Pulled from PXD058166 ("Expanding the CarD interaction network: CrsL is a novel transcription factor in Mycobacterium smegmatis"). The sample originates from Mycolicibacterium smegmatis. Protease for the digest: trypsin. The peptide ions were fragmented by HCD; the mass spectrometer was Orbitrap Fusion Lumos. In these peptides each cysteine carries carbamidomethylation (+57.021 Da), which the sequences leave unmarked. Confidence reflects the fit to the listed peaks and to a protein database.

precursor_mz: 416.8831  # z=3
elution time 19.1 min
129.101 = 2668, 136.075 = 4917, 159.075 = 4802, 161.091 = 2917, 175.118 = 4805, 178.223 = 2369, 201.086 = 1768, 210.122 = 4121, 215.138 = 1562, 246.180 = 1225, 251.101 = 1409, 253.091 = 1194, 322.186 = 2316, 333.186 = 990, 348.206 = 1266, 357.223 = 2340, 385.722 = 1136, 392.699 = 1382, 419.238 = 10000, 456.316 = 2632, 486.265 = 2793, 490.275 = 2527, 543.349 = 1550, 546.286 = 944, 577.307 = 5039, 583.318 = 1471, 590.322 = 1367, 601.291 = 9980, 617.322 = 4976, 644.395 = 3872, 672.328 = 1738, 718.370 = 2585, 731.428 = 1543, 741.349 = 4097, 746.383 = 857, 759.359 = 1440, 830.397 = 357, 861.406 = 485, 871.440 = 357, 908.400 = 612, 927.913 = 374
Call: RTVEDASAPFR - 99%
Chemical formula: C53H85N17O18; Calculated mass: 1247.6258 Da; Precursor mass error: +1.3 ppm; Intensity explained: 54%; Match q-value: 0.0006; Source protein: Probable M18 family aminopeptidase 2 (apeB, I7FLC6); Residues: 61-71; Measured neutral mass: 1247.627 Da; Cleavage: one end was not made by the enzyme
Peak assignments:
internal AS 159.075
y1 175.118
y3^2 210.122
y2 322.186
b3 357.223
y3 419.238
b4 486.265
y4 490.275
y5 577.307
b5 601.291
b6 672.328
b7-H2O 741.349
b7 759.359
b8 830.397